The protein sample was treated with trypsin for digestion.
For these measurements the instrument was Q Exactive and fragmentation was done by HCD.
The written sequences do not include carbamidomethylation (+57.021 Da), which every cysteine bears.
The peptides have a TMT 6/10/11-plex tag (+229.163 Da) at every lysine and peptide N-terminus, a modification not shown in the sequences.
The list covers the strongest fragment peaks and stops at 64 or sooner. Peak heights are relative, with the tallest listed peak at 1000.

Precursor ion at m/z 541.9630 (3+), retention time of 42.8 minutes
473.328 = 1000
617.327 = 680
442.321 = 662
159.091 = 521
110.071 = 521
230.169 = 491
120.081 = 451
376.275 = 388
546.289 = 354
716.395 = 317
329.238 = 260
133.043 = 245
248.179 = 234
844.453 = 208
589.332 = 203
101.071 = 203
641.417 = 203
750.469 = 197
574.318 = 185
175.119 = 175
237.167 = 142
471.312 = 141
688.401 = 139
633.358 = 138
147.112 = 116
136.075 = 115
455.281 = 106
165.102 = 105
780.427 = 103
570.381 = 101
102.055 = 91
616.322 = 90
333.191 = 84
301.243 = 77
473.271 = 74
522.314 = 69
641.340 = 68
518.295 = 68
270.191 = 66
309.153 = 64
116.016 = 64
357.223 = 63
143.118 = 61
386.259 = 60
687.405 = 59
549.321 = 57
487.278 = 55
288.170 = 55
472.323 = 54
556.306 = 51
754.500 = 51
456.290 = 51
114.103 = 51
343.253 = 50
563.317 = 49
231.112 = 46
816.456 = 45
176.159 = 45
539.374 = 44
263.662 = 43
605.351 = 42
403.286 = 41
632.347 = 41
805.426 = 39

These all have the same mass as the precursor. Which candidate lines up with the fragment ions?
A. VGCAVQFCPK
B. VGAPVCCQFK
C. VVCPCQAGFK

A, sequence VGCAVQFCPK.

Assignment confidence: very strong
What each peak is: 101.071 immonium Q, 120.081 immonium F, 133.043 immonium C(cam), 230.169 tag ion, 237.167 y2 2+, 301.243 a1, 329.238 b1, 376.275 y1, 386.259 b2, 473.328 y2, 518.295 a3, 546.289 b3, 589.332 a4, 617.327 b4, 633.358 y3, 688.401 a5, 716.395 b5, 780.427 y4, 816.456 a6, 844.453 b6